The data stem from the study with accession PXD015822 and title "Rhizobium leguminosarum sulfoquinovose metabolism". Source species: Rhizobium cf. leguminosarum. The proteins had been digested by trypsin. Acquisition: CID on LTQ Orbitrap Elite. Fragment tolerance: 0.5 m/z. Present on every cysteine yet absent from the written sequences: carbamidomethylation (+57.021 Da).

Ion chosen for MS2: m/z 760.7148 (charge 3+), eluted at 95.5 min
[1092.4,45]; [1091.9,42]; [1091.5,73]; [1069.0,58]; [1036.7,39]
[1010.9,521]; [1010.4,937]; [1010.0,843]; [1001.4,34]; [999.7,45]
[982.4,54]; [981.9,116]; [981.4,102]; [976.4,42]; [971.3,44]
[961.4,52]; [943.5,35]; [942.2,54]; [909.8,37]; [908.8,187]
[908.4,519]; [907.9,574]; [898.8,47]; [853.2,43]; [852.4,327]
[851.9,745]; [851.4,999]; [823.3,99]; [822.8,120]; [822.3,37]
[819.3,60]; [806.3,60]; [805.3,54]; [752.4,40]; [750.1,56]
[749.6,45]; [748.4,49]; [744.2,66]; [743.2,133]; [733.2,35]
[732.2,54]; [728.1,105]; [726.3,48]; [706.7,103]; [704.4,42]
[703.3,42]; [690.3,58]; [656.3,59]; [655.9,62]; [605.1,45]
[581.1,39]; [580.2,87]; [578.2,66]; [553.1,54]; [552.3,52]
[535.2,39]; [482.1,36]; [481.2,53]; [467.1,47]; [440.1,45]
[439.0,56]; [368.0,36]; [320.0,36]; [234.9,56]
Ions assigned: y7 805.3, y12 2+ 655.9, y13 2+ 706.7, y15 2+ 822.8, y17 2+ 907.9, y18 2+ 981.4, y20 3+ 728.1, b4 467.1, b5 580.2, b16 2+ 823.3, b5 M+1 581.1
Sequence: VYGFLGMTTGVIVHGLSDEER - 99%
Modifications: none
Elemental formula: C101H158N26O32S
Theoretical neutral mass: 2279.1256 Da
Error: -1.3 ppm
Share of listed intensity explained: 16%
Bond coverage: 9 of 20
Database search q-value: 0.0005
Order taken from the database: Y2-G3, M7-T8, G10-H14, G15-L16, S17-R21